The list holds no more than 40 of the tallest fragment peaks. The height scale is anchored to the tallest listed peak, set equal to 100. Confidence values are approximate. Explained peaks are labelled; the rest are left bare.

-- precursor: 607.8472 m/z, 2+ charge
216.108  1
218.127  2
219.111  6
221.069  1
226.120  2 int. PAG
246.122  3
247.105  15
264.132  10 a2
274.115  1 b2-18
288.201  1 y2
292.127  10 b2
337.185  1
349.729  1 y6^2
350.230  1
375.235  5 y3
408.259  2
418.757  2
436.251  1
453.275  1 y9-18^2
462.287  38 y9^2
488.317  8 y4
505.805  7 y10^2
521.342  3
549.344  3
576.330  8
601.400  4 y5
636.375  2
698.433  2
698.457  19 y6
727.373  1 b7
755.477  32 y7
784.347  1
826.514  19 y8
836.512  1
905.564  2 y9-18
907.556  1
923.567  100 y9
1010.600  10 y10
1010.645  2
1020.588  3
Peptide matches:
1. [Carbamidomethyl]-FSPAGPILSIR - 85%
2. anything else - 15%
Modified residues: carbamidomethylation on the N-terminus; Chemical formula: C56H91N15O15; Calculated monoisotopic mass: 1213.6819 Da; Precursor error: -1.7 ppm; Measured neutral mass: 1213.680 Da; Order taken from the database: I10-R11

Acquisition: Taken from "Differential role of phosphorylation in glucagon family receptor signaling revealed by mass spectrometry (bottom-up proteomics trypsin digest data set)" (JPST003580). The sample under study is from Homo sapiens. Enzyme: trypsin.